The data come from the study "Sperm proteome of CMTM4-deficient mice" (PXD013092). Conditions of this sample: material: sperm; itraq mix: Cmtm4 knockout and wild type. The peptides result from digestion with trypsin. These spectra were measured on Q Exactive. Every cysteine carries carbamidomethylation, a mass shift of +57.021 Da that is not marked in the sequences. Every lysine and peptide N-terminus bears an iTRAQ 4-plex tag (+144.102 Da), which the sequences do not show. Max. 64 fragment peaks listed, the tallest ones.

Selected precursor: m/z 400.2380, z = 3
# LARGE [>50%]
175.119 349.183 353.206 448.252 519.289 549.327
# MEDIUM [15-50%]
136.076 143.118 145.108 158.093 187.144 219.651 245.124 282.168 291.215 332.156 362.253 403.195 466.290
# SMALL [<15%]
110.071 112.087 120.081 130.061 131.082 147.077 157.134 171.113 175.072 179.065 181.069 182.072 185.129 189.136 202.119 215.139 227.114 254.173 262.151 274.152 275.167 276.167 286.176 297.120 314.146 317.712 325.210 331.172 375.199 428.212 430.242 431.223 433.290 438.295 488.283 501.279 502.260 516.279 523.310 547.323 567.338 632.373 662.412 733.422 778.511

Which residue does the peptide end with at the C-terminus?
R, arginine.

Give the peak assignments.
ion	m/z
y1 +R	175.12
y2 +S	262.15
y3 +S	349.18
y4 +V	448.25
y5 +A	519.29
y6 +I	632.37
y7 +T	733.42
b1 +H	282.17
b2 +A	353.21
b3 +I	466.29
b4 +T	567.34
y1-NH3	158.09
y2-NH3	245.12
y3-H2O	331.17
y3-NH3	332.16
y4-H2O	430.24
y4-NH3	431.22
y5-H2O	501.28
y5-NH3	502.26
b4-H2O	549.33
b4-H2O(2+)	275.17
b5-H2O	662.41
a1	254.17
a2	325.21
a3	438.30
internal-AV-CO	143.12
internal-SS-CO	147.08
internal-AI-CO	157.13
internal-AV	171.11
internal-SS	175.07
internal-AI	185.13
internal-IT-CO	187.14
internal-IT	215.14
internal-AIT	286.18
immonium H	110.07
immonium R-NH3	112.09
intact tag	145.11

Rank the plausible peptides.
HAITIAVSSR
Conf.: 99%
Next best: none close